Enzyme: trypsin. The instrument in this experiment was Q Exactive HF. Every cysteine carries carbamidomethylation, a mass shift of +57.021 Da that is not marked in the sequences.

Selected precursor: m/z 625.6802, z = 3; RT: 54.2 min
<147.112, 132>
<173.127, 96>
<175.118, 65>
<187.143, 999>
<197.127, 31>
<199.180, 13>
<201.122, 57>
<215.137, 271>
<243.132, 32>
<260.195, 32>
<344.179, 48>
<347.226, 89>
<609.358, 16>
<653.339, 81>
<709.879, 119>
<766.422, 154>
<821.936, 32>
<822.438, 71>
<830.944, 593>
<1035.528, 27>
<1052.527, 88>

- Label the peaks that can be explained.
  y1 +K = 147.112; y2 +I = 260.195; y3 +S = 347.226; y5 +YV = 609.358; y9 = 1035.528; y11^2+ +NR = 653.339; y12^2+ +L = 709.879; y13^2+ +L = 766.422; y14^2+ +E = 830.944; b2 +TI = 215.137; b3 +E = 344.179; y14-H2O^2+ = 821.936; y14-NH3^2+ = 822.438; b2-H2O = 197.127; a2 = 187.143; internal-SI-CO = 173.127; internal-SI = 201.122; internal-IE = 243.132

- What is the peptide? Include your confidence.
  - TIELLNRPDVDYVSIK [0.99]

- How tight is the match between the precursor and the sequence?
  Error +2.0 ppm vs. calculated m/z 625.6789.

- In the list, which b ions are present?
  b2 and b3.